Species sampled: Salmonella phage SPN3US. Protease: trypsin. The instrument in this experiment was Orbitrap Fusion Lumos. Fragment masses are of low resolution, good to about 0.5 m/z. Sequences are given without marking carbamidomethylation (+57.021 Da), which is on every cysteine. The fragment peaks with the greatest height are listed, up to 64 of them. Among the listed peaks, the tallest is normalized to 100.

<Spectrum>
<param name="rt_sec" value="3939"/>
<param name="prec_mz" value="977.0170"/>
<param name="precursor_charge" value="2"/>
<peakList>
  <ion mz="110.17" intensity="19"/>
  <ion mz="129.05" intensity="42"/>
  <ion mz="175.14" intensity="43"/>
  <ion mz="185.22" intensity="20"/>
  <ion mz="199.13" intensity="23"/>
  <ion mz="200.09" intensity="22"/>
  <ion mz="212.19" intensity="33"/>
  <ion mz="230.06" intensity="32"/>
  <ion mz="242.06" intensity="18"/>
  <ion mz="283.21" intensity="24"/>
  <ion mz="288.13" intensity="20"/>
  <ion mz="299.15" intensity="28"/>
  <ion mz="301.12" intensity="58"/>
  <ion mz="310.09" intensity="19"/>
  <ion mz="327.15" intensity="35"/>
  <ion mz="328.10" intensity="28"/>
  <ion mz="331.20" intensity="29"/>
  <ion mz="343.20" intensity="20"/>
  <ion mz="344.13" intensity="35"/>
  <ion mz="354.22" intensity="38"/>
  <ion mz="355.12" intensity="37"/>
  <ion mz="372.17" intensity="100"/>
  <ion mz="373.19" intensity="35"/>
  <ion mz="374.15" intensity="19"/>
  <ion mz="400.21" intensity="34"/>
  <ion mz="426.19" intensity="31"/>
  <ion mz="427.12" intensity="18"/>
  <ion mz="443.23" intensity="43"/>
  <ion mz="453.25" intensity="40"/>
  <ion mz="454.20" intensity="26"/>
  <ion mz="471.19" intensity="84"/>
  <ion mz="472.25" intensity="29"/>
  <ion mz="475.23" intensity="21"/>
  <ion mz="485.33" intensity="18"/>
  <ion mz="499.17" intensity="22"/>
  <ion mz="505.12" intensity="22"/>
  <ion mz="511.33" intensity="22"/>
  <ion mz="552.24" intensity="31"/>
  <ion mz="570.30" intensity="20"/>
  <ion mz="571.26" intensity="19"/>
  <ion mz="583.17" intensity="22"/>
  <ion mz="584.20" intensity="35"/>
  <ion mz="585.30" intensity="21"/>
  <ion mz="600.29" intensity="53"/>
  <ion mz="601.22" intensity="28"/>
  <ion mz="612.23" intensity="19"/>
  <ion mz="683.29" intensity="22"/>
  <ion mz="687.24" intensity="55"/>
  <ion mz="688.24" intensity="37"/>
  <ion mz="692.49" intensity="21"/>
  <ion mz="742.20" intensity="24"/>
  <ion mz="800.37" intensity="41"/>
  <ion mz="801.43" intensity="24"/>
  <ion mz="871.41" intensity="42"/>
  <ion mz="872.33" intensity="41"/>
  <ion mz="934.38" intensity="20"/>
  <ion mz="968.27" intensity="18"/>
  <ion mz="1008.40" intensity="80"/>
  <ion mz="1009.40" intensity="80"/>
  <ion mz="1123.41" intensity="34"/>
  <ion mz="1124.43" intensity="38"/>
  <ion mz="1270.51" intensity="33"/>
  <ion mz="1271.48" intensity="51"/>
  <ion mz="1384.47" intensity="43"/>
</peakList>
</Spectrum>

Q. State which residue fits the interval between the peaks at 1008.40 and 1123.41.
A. They sit 115.01 apart, and that matches aspartate (D) (residue mass 115.03).

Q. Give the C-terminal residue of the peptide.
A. R, arginine.

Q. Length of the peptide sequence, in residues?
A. Peptide length = 19 residues.

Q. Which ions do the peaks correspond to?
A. {"372.17": "b5+", "471.19": "b6+", "1008.40": "y9+", "301.12": "b4+", "687.24": "y6+", "600.29": "y5+", "175.14": "y1+", "443.23": "a6+", "871.41": "y8+", "800.37": "y7+", "453.25": "b6-H2O+", "354.22": "b5-H2O+", "344.13": "a5+", "373.19": "b5+ 13C", "1123.41": "y10+", "1270.51": "y11+", "230.06": "b3+", "552.24": "b7-H2O+", "472.25": "b6+ 13C", "801.43": "y7+ 13C", "283.21": "b4-H2O+", "683.29": "b8+", "583.17": "y5-NH3+", "692.49": "y12++", "570.30": "b7+", "110.17": "immonium H", "968.27": "precursor-H2O++"}

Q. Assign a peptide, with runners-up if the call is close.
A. ATGAAVVLFDHALSPAQER
P(correct): 0.99

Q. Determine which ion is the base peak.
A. m/z 372.17 represents b5+, namely the first 5 residues (ATGAA), charge 1+.